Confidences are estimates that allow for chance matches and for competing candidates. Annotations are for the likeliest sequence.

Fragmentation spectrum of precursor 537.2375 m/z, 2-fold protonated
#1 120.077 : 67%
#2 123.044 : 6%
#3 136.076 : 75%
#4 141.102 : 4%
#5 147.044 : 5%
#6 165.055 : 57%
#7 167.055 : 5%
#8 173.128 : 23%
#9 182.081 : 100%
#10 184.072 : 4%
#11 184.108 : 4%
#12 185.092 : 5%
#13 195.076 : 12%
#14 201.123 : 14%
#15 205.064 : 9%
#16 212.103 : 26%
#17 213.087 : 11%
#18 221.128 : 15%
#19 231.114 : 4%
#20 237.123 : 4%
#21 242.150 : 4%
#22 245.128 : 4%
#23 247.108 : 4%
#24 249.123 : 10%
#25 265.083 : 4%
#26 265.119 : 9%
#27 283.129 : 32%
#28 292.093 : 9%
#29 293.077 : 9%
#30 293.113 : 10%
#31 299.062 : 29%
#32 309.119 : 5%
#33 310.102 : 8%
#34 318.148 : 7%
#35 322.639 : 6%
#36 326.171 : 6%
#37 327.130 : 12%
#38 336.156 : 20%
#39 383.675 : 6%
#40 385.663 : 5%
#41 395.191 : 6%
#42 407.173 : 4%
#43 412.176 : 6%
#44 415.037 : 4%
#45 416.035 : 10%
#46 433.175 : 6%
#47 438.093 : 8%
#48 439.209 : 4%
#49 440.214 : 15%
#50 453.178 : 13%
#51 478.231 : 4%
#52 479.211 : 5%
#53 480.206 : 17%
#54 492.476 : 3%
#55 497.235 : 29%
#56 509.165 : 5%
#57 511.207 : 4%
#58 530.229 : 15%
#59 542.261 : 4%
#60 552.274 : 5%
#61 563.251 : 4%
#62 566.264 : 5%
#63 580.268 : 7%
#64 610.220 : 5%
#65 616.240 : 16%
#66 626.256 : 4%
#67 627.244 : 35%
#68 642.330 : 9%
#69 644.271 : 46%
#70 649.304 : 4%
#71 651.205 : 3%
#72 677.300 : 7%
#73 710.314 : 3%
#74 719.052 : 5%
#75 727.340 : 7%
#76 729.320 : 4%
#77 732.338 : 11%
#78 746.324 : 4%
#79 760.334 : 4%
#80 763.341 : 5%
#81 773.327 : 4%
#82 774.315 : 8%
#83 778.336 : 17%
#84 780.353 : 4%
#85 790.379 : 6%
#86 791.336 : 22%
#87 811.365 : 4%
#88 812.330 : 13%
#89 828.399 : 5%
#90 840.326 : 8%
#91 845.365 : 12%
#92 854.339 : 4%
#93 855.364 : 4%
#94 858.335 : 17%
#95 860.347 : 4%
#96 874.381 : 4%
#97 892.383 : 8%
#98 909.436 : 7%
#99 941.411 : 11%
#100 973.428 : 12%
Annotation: 182.081 = y1 +Y, 283.129 = y2 +T, 212.103 = b2 +NP, 327.130 = b3 +D, 440.214 = b4 +I, 497.235 = b5 +G, 644.271 = b6 +M(+15.99), 791.336 = b7 +F, 892.383 = b8 +T, 265.119 = y2-H2O, 616.240 = y5-H2O, 941.411 = y8-H2O, 195.076 = b2-NH3, 309.119 = b3-H2O, 310.102 = b3-NH3, 480.206 = b5-NH3, 626.256 = b6-H2O, 627.244 = b6-NH3, 727.340 = b7-CH4SO, 773.327 = b7-H2O, 774.315 = b7-NH3, 874.381 = b8-H2O, 184.108 = a2, 763.341 = a7, 185.092 = internal PD-CO, 205.064 = internal GM(+15.99), 213.087 = internal PD, 221.128 = internal FT-CO, 231.114 = internal FT-H2O, 249.123 = internal FT, 318.148 = internal IGM(+15.99), 326.171 = internal PDI, 433.175 = internal DIGM(+15.99), 453.178 = internal GM(+15.99)FT, 530.229 = internal PDIGM(+15.99), 677.300 = internal PDIGM(+15.99)F, 136.076 = Y immonium
Likeliest peptide: NPDIGM(+15.99)FTY
Reliability: 0.99
Other candidates: none
Chemical formula: C48H68N10O16S
Calculated mass: 1072.4535 Da
Precursor mass error: +6.4 ppm
Matched intensity: 53%
Backbone bonds with an ion: 7 of 8
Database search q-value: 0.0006
Source protein: Ubiquitin-protein ligase E3A (UBE3A, Q05086)
Taxon: Homo sapiens
Precursor neutral mass: 1072.460 Da

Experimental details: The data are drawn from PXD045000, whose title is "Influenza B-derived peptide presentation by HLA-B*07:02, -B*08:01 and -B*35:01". The sample material stems from Homo sapiens. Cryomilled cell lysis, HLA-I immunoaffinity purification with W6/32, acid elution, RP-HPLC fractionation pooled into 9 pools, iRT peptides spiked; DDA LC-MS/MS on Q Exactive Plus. Experimental condition: strain: C1R.B*35:01; material: B-lymphoblastoid cells; genotype: transfected with HLA-B*35:01; treatment: uninfected; extract: HLA class I peptides immunopurified with W6/32 antibody; fraction: pool 5. Enzyme field: none; sample not digested.